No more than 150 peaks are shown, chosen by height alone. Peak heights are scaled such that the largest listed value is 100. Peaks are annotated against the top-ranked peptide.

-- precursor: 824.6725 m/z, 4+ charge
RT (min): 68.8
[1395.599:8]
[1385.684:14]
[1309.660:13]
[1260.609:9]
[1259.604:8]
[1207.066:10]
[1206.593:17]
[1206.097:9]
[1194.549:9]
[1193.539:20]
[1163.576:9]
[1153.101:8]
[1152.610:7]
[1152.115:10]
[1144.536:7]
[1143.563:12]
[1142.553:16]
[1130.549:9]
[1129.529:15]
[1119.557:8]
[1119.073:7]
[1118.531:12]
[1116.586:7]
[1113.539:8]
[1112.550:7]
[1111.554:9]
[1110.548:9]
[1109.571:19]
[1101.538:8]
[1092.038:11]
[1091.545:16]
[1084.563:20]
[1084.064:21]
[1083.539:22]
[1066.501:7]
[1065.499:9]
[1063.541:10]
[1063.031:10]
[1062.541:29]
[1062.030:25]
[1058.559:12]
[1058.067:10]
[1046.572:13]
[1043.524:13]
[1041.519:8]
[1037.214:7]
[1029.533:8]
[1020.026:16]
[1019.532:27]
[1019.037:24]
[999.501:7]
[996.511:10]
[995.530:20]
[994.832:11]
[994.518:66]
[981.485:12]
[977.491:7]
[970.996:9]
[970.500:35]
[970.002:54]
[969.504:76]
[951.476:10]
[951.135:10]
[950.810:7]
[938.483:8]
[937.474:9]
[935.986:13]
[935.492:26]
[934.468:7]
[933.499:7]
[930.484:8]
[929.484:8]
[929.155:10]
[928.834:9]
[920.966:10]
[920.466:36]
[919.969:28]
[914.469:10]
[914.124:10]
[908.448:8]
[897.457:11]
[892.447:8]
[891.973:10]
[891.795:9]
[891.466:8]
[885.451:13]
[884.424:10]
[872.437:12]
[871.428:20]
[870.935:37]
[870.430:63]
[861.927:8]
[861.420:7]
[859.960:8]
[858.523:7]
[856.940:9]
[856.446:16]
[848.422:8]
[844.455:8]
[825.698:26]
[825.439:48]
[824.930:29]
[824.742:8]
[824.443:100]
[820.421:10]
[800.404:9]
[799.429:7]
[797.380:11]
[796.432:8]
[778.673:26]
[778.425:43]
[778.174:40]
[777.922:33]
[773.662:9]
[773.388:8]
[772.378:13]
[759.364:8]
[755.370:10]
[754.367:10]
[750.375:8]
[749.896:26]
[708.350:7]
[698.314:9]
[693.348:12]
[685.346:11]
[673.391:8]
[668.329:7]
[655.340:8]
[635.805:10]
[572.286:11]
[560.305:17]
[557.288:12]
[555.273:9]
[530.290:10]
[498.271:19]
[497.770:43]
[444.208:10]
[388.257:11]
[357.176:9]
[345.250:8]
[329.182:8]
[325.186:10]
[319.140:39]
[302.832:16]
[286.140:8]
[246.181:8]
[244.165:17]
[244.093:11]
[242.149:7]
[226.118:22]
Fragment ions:
246.181: y2
345.250: y3
930.484: y8
1142.553: y10
870.430: y15²⁺
919.969: y16²⁺
969.504: y17²⁺
1019.037: y18²⁺
1083.539: y19²⁺
1119.073: y20²⁺
1206.097: y22²⁺
994.518: y27³⁺
444.208: b4
557.288: b5
685.346: b6
772.378: b7
885.451: b8
1130.549: b11
1259.604: b12
861.420: y15-H2O²⁺
1110.548: y20-NH3²⁺
668.329: b6-NH3
754.367: b7-H2O
1041.519: b10-H2O
1113.539: b11-NH3
820.421: precursor-NH3⁴⁺
329.182: internal LQS
357.176: internal NEL
755.370: b7-H2O 13C
773.388: b7 13C
861.927: y15-H2O²⁺ 13C
870.935: y15²⁺ 13C
920.466: y16²⁺ 13C
920.966: y16²⁺ 13C2
970.002: y17²⁺ 13C
970.500: y17²⁺ 13C2
970.996: y17²⁺ 13C3
1019.532: y18²⁺ 13C
1020.026: y18²⁺ 13C2
1143.563: y10 13C
1206.593: y22²⁺ 13C
1260.609: b12 13C
Candidate: TVNELQSLSSAEVVVPRDQTPDENDQVVVK
Chance of being right: 99%
Other candidates: n/a
Mods: none
Molecular formula: C139H231N39O53
Precursor mass error: +0.9 ppm
Bonds covered: 16 of 29
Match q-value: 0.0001
Protein match: Insulin-like growth factor 2 mRNA-binding protein 3 (Igf2bp3, Q9CPN8)
Location: 509-538
Residues whose order the peaks leave open: T1-N3, P16-T20, P21-D22, E23-V27, V29-K30

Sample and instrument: This one is from Mus musculus. The sample: strain: NRAS-mutated mouse melanoma cells; material: cultured melanoma cells; medium: HAM F-12 with 10% fetal bovine serum; extract: anti-ARAF immunoprecipitation, on-bead tryptic digest. enzyme=trypsin. Spectra were acquired by HCD fragmentation; the instrument was Q Exactive HF-X.